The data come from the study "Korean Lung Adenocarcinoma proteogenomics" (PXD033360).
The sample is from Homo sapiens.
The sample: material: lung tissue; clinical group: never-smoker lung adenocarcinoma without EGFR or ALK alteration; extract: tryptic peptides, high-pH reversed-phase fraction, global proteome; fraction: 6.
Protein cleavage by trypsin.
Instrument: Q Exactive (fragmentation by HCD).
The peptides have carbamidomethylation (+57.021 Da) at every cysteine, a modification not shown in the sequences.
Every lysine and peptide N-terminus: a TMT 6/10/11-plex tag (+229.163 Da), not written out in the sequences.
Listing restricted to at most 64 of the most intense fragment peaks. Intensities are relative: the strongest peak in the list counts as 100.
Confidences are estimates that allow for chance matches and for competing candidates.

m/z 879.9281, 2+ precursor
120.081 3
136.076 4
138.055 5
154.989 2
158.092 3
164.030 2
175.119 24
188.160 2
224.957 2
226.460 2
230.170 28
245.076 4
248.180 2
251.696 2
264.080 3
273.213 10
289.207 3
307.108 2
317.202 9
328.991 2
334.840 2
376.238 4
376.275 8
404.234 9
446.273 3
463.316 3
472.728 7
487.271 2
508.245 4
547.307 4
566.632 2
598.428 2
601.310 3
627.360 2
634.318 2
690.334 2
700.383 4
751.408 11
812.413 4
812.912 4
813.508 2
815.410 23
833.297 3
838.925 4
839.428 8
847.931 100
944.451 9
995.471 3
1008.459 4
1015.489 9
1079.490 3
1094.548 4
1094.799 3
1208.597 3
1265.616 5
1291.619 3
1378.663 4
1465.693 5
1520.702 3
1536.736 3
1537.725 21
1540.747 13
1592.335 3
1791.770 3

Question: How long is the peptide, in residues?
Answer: Residues: 14.

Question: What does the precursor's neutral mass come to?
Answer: Applying (m/z − 1.00728) × 2 yields 1757.842 Da.

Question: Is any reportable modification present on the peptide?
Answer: Yes: oxidation on M3.

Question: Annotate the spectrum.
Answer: precursor-CH4SO++ = 847.931, whole tag = 230.170, y1 = 175.119, b6-CH4SO = 815.410, y7 = 751.408, b8-CH4SO = 1015.489, b1 = 317.202, b2 = 404.234, b7-CH4SO = 944.451, b5-CH4SO = 700.383, y13-CH4SO = 1378.663, y10 = 1094.548, a2 = 376.238, b7 = 1008.459, a1 = 289.207, y9 = 995.471, y12-CH4SO = 1291.619, immonium F = 120.081, b4-CH4SO = 601.310, y4 = 446.273, y11 = 1208.597, y1-NH3 = 158.092, b8 = 1079.490, b3-CH4SO = 487.271

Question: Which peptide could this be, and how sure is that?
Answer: SSM[+15.9949]NVDEAFSSLAR
Probability: 99%

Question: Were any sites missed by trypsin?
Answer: Count: 0.

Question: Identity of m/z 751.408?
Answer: What appears at m/z 751.408 is y7, namely the last 7 residues (AFSSLAR), charge 1+.